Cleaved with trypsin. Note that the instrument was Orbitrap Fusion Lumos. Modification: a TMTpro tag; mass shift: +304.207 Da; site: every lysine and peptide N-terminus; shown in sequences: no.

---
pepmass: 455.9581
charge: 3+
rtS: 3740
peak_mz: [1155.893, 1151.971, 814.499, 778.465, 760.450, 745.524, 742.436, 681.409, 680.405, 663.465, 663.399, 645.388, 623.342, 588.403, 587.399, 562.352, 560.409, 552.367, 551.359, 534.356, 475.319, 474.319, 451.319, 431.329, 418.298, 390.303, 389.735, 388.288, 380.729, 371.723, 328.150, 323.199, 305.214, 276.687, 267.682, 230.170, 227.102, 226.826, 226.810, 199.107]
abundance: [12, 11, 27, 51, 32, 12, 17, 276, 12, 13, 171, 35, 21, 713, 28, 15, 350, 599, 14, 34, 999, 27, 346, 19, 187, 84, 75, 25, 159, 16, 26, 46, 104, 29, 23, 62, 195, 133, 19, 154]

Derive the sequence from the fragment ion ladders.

Precursor at m/z 455.9581 and 3+, hence neutral mass 1364.852 Da.

Beginning at water plus a proton (19.018), read the y ions from the C-terminus:
y1 451.319: +432.301 = K(+304.21)
y2 552.367: +101.048 = T
y3 681.409: +129.042 = E
y4 778.465: +97.056 = P
Step from the last y ion to MH+: 587.39 = a stretch that the mass alone does not identify

From a start of one proton (1.007), the b ions read from the N-terminal end:
b1 418.298: +417.291 = L/I with the terminal +304.21
b2 475.319: +57.021 = G
b3 588.403: +113.084 = L/I
b5 814.499: +226.096 = a gap consistent with E + P
From the end of the b ladder to the whole peptide (MH+, less water): 533.35 = a gap consistent with K(+304.21) + T

IGLPETK matches; calculated mass 1364.852 Da. The masses do not tell L from I, so that choice is not read from the ladders.

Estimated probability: 0.99
Peak annotations: b2 (475.319); b3 (588.403); y2 (552.367); a3 (560.409); y1 (451.319); y3 (681.409); internal PE (227.102); b1 (418.298); y3-H2O (663.399); y4-H2O++ (380.729); internal PE-CO (199.107); tag ion (305.214); a1 (390.303); y4++ (389.735); y4 (778.465); y2-H2O (534.356); y4-H2O (760.450); y2++ (276.687); b5 (814.499); internal PET (328.150); y2-H2O++ (267.682)